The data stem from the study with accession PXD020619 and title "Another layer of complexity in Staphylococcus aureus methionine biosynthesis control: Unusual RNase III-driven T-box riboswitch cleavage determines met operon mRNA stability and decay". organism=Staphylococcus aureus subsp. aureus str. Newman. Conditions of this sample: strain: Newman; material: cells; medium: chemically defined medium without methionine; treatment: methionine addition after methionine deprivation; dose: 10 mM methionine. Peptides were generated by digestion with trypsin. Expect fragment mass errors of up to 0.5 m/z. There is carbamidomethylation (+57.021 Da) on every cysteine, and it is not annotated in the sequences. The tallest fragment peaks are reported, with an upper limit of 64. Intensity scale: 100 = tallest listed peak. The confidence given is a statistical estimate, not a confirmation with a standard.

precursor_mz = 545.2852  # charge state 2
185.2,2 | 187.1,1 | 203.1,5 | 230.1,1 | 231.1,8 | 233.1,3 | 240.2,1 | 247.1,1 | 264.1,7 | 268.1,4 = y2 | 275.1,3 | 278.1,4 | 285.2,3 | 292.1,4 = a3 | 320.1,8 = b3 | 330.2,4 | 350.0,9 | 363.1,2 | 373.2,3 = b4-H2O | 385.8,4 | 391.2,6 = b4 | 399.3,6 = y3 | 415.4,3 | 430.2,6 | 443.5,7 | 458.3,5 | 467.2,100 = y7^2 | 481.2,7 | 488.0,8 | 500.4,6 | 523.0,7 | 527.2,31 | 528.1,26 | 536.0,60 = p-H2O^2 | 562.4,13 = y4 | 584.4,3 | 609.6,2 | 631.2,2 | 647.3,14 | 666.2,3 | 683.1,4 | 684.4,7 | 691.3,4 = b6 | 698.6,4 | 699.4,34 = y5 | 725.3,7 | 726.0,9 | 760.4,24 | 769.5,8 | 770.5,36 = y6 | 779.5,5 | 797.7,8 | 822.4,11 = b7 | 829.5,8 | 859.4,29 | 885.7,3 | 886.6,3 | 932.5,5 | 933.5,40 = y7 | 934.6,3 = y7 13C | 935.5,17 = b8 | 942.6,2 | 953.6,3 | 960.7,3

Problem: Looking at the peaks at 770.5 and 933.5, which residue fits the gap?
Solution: Gap 163.0: tyrosine (Y), residue mass 163.1.

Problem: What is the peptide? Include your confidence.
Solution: GVYAHYMLK[Label:13C(6)15N(2)], 0.99

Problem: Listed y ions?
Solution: y2, y3, y4, y5, y6 and y7.

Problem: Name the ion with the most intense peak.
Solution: m/z 467.2 is due to y7^2, that is, the last 7 residues (YAHYMLK), charge 2+.